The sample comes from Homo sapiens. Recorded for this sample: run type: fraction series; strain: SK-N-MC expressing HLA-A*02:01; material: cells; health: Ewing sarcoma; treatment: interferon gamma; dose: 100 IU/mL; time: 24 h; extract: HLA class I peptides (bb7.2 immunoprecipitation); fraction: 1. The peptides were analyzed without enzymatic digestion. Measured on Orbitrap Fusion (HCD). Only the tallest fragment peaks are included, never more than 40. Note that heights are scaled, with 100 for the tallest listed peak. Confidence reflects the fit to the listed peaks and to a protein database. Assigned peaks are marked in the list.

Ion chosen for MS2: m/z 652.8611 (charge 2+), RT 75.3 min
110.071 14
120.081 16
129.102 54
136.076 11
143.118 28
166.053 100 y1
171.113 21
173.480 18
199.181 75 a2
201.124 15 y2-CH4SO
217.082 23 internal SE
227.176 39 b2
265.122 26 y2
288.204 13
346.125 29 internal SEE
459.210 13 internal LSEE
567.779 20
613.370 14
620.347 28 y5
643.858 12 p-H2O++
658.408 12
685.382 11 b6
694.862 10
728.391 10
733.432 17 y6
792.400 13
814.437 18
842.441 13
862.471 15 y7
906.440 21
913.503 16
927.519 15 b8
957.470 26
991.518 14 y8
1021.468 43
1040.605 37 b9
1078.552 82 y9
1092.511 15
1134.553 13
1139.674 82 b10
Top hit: ILSEELKNLVM[+15.9949]
Probability: 99%
Competing matches: none
Mods: oxidation on M11
Molecular formula: C57H101N13O19S
Calculated mass: 1303.7057 Da
Error: +1.5 ppm
Protein: Ribonuclease P protein subunit p40 (RPP40, O75818)
Organism: Homo sapiens
Neutral mass: 1303.708 Da